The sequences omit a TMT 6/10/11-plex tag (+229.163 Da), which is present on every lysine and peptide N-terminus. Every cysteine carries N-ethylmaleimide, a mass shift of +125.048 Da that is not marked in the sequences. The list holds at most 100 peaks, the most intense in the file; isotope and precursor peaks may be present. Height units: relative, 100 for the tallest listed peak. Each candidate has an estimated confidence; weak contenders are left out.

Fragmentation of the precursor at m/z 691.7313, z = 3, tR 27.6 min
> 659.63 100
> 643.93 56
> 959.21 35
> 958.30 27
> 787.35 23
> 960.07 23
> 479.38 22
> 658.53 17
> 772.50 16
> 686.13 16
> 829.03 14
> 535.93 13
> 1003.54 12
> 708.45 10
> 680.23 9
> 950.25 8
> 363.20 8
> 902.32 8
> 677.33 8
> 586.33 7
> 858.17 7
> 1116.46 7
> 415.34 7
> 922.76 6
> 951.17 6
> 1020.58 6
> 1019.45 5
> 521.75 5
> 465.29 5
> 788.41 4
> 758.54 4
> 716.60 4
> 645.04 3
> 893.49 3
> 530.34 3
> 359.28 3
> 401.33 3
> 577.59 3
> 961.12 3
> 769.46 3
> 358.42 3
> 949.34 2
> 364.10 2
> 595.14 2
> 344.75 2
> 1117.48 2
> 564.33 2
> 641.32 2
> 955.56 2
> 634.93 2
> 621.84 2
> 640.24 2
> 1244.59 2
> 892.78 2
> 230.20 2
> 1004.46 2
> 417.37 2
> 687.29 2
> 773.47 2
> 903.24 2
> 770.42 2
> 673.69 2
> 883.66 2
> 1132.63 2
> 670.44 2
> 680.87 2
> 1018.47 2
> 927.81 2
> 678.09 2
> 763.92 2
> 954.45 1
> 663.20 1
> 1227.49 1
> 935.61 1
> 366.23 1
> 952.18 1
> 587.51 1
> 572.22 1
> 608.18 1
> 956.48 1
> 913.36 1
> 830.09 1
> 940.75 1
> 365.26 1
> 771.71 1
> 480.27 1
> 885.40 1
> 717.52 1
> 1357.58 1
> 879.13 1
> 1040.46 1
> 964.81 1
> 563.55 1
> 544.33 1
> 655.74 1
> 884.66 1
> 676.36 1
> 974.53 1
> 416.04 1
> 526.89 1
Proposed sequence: EKLQLTDEQLQNR (confidence 99%)
Modified residues: only the fixed ones; Formula: C83[13C]8H155N23[15N]2O29; Precursor error: +4.3 ppm; Backbone bonds with an ion: 11 of 12
Peak assignments: 530.34 [y(4)], 658.53 [y(5) +Q], 787.35 [y(6) +E], 902.32 [y(7) +D], 1003.54 [y(8) +T], 1116.46 [y(9) +L], 858.17 [y(12)++ +KLQ], 359.28 [b(1) +E], 716.60 [b(2) +K], 415.34 [b(3)++ +L], 479.38 [b(4)++ +Q], 535.93 [b(5)++ +L], 586.33 [b(6)++ +T], 643.93 [b(7)++ +D], 708.45 [b(8)++ +E], 772.50 [b(9)++ +Q], 829.03 [b(10)++ +L], 950.25 [b(12)++ +QN], 640.24 [y(5)-H2O], 641.32 [y(5)-NH3], 634.93 [b(7)-H2O++], 686.13 [prec-H2O+++], 717.52 [b(2) M+1], 788.41 [y(6) M+1], 903.24 [y(7) M+1], 1004.46 [y(8) M+1], 1117.48 [y(9) M+1]

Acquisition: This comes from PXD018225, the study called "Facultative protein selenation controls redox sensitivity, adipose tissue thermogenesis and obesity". Organism of origin: Mus musculus. The digest was prepared with trypsin. Spectra were recorded on LTQ Orbitrap Velos using CID fragmentation. MS2 resolution: low (0.5 m/z tolerance).